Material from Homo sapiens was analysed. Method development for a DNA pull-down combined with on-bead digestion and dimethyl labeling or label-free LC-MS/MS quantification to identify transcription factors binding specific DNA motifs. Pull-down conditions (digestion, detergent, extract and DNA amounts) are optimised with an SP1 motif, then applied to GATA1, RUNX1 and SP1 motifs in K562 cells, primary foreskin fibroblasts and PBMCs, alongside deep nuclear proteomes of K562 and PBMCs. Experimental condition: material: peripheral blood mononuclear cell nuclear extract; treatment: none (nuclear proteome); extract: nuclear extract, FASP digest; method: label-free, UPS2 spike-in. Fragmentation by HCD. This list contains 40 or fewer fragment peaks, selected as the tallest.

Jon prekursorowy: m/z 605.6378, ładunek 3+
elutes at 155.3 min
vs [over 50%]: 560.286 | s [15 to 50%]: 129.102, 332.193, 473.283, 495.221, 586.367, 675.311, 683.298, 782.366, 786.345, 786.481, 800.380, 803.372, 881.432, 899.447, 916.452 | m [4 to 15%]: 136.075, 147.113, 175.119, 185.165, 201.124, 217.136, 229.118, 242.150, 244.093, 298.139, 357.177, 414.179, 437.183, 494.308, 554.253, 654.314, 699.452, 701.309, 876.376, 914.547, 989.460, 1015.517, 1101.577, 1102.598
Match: GAGTGEVEVVIQDPMGQK (prob. 0.90)
Modified residues: none | Monoisotopic mass: 1813.8880 Da | Explained intensity: 66% | From protein: Filamin-A (FLNA, P21333) | Protein's organism: Homo sapiens | Precursor neutral mass: 1813.892 Da | Order taken from the database: G1-E8, P14-M15, G16-Q17
Identified fragments:
| m/z | ion |
|---|---|
| 147.113 | y1 |
| 332.193 | y3 |
| 560.286 | y5 |
| 675.311 | y6 |
| 803.372 | y7 |
| 916.452 | y8 |
| 1015.517 | y9 |
| 701.309 | b8 |
| 800.380 | b9 |
| 899.447 | b10 |
| 129.102 | y1-H2O |
| 786.345 | y7-NH3 |
| 554.253 | b7-H2O |
| 683.298 | b8-H2O |
| 782.366 | b9-H2O |
| 881.432 | b10-H2O |
| 201.124 | int. EV-CO |
| 229.118 | int. EV |
| 242.150 | int. IQ |
| 244.093 | int. QD |
| 357.177 | int. IQD |
| 414.179 | int. PMGQ |